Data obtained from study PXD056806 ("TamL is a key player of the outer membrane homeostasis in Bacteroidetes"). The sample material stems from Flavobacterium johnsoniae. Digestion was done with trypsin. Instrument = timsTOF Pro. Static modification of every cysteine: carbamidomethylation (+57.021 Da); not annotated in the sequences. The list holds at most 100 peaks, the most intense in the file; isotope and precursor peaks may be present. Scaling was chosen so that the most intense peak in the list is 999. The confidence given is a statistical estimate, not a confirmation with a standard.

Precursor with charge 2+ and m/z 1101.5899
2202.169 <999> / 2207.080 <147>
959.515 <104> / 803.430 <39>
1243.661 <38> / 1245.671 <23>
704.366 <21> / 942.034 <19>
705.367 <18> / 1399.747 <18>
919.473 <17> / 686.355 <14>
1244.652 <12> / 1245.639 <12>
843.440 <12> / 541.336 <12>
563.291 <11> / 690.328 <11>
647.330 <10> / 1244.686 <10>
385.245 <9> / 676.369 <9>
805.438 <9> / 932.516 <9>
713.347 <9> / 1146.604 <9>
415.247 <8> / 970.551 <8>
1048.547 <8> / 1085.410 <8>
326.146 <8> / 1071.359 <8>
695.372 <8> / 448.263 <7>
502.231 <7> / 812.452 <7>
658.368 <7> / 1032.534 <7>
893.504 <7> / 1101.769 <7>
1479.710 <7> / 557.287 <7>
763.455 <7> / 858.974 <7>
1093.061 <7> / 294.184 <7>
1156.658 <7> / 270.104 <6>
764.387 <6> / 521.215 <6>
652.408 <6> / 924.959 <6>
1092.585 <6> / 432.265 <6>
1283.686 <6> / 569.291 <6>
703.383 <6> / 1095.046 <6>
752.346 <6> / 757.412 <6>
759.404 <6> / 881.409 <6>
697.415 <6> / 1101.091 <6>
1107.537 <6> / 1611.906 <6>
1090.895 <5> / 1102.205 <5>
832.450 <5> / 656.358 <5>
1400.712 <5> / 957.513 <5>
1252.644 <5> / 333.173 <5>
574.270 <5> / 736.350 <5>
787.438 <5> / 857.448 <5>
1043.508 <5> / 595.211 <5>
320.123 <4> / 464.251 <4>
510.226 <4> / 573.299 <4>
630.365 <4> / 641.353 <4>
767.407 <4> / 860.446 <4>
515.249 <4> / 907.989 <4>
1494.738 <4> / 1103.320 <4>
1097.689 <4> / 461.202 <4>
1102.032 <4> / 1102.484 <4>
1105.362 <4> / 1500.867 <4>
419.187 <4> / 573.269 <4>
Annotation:
m/z 333.17: y3
m/z 919.47: y9
m/z 1146.60: y11
m/z 1243.66: y12
m/z 1399.75: y14
m/z 1611.91: y16
m/z 942.03: y19^2
m/z 970.55: y20^2
m/z 320.12: b3
m/z 419.19: b4
m/z 704.37: b7
m/z 803.43: b8
m/z 860.45: b9
m/z 959.52: b10
m/z 1283.69: b13
m/z 502.23: b5-H2O
m/z 573.27: b6-H2O
m/z 686.36: b7-H2O
m/z 843.44: b9-NH3
m/z 676.37: a7
m/z 1092.59: parent-H2O^2
m/z 1093.06: parent-NH3^2
m/z 2202.17: parent
m/z 705.37: b7+i
Putative peptide: FN(+0.98)GVTALVGVPNIGVETSIGEK (prob. 55%)
Precursor neutral mass: 2201.165 Da